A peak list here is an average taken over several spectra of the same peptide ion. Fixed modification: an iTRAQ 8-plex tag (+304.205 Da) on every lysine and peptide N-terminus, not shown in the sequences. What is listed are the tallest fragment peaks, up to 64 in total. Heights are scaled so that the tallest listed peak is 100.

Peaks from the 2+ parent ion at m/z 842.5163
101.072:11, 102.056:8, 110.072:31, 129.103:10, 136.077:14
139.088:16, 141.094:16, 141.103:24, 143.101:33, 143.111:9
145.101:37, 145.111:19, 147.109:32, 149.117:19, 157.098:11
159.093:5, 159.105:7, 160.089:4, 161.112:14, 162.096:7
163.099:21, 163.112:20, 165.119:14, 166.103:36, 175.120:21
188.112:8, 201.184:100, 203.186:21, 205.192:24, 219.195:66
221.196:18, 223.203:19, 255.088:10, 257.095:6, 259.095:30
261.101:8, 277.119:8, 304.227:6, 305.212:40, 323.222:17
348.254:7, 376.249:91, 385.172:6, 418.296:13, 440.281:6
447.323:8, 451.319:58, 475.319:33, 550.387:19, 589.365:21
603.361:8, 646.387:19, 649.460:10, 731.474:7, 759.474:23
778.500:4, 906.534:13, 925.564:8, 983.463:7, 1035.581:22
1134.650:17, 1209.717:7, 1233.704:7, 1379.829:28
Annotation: y1 = 451.319; y2 = 550.387; y3 = 649.460; y4 = 778.500; y5 = 925.564; y8 = 1209.717; b1 = 376.249; b2 = 475.319; b3 = 589.365; b4 = 646.387; b5 = 759.474; b6 = 906.534; b7 = 1035.581; b8 = 1134.650; b9 = 1233.704; a1 = 348.254; a2 = 447.323; a5 = 731.474; imm. E = 102.056; tag ion = 305.212
Peptide matches:
#1 AVNGLFEVVK, firm
Modified residues: only the fixed ones | Molecular formula: C64[13C]14H130N18[15N]2O20 | Calculated mass: 1683.0181 Da | Cleavages seen: 9 of 9 | Protein match: Oligopeptidase A (prlC, P27298) | Position in protein: 362-371 | Order not fixed by the main ion series: none

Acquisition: Source species: Escherichia coli. How were the ions fragmented? By HCD.